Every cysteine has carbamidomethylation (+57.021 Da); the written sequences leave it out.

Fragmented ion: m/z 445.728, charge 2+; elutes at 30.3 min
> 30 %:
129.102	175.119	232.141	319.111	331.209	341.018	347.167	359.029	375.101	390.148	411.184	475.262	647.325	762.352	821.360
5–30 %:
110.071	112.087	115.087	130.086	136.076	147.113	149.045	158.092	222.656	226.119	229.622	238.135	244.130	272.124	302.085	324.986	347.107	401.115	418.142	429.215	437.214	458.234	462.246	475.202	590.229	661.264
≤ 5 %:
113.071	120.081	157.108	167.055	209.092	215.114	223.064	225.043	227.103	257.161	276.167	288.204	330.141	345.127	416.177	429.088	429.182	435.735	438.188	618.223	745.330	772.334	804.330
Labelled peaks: 112.087 -> immonium R-17; 157.108 -> y1-18; 158.092 -> y1-17; 175.119 -> y1; 226.119 -> b2-18; 227.103 -> b2-17; 244.130 -> b2; 276.167 -> y2; 437.214 -> parent-17(2+); 462.246 -> y3; 647.325 -> y5; 745.330 -> y6-17; 762.352 -> y6
Proposed peptide: KDGQWTR - 0.99
Chemical formula: C38H59N13O12
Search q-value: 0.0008

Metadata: The protease here was trypsin. The measurements used Orbitrap Exploris 480 as the mass spectrometer and HCD for fragmentation.